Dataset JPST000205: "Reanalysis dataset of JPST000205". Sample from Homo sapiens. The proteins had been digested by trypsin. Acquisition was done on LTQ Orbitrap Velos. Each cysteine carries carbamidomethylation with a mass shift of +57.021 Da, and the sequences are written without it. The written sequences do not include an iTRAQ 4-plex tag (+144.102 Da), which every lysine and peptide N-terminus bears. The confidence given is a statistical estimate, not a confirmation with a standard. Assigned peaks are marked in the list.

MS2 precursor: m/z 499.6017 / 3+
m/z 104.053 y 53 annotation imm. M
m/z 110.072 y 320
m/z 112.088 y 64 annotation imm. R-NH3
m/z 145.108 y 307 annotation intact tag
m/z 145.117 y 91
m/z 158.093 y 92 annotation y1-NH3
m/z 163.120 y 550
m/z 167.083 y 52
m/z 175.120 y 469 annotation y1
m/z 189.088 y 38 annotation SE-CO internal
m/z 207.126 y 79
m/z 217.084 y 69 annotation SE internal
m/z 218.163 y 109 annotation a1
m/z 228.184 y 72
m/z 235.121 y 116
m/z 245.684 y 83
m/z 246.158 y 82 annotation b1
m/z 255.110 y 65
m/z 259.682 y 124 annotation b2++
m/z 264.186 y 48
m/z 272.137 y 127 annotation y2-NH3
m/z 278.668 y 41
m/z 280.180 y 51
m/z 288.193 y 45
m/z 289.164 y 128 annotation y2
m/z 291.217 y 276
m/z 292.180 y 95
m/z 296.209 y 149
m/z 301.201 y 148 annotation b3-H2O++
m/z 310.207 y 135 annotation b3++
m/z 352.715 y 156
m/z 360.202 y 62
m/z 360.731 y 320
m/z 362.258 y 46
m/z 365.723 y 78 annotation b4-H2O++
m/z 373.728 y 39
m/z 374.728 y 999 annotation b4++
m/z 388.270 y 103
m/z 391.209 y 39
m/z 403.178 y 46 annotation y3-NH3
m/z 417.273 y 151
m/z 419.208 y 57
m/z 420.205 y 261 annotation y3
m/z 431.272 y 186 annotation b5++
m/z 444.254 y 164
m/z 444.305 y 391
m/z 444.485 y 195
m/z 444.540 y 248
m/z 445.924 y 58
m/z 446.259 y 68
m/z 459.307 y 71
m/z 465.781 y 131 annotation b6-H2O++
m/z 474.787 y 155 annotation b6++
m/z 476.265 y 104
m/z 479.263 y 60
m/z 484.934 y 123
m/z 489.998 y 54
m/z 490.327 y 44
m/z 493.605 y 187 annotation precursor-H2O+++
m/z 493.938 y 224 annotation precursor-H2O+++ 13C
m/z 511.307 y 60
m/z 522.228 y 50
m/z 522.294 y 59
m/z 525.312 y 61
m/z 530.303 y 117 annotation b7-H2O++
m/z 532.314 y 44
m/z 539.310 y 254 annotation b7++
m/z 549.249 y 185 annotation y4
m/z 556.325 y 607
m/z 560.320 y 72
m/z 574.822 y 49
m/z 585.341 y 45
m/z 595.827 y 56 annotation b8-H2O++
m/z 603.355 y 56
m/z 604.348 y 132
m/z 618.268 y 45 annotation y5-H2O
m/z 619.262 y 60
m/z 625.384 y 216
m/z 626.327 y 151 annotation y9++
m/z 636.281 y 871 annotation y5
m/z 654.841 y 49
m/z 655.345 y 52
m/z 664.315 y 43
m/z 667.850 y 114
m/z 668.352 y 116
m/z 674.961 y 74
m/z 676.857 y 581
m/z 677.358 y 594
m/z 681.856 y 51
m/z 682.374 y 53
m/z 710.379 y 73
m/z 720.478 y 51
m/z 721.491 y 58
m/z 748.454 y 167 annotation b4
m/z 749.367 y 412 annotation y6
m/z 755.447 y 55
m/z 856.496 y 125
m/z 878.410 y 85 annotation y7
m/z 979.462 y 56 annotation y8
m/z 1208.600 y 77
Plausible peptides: {"TKTEISEMNR": "99%"}
Modifications: only the fixed ones
Chemical formula: C56[13C]6H109N17[15N]2O21S
Calculated monoisotopic mass: 1495.7908 Da
Matched intensity: 44%
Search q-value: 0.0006
From protein: Keratin, type II cytoskeletal 8 (KRT8, P05787)
Position in protein: 303-312
Organism: Homo sapiens
Precursor neutral mass: 1495.783 Da